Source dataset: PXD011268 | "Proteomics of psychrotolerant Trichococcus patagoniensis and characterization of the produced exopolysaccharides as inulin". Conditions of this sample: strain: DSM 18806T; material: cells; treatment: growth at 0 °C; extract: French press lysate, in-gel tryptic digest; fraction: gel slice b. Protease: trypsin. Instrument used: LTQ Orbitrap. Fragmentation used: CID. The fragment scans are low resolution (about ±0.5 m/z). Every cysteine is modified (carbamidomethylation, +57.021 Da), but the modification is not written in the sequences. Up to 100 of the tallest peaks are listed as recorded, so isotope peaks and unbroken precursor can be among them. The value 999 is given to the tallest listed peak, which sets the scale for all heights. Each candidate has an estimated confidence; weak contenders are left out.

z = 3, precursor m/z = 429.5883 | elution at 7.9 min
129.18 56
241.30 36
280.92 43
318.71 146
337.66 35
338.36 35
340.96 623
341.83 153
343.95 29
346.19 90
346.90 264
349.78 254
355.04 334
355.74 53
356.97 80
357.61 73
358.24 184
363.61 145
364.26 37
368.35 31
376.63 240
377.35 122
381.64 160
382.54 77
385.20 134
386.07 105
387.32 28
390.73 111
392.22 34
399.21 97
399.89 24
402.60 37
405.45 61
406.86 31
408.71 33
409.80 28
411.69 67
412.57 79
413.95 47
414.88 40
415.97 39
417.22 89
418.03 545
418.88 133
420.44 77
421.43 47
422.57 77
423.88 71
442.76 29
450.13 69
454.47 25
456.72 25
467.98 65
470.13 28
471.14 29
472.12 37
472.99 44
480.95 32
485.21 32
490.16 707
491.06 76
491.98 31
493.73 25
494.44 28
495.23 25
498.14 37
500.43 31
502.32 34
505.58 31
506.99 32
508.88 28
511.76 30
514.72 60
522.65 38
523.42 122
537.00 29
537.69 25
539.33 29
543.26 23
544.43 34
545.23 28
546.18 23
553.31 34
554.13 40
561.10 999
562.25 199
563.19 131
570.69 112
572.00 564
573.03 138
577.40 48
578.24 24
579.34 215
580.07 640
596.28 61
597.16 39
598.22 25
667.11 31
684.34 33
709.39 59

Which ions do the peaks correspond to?
363.61	b6^2+
385.20	y3-18
399.21	b7^2+
490.16	y4
491.06	y4 isotope
523.42	y9^2+
561.10	y5
562.25	y5 isotope
570.69	b10^2+ or y10-18^2+
580.07	y10^2+

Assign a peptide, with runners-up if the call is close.
KLKENIASQQK [0.99]

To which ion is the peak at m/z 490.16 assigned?
The peak at m/z 490.16 comes from y4, that is, the last 4 residues (SQQK), charge 1+.

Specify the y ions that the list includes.
y4, y5, y9 and y10.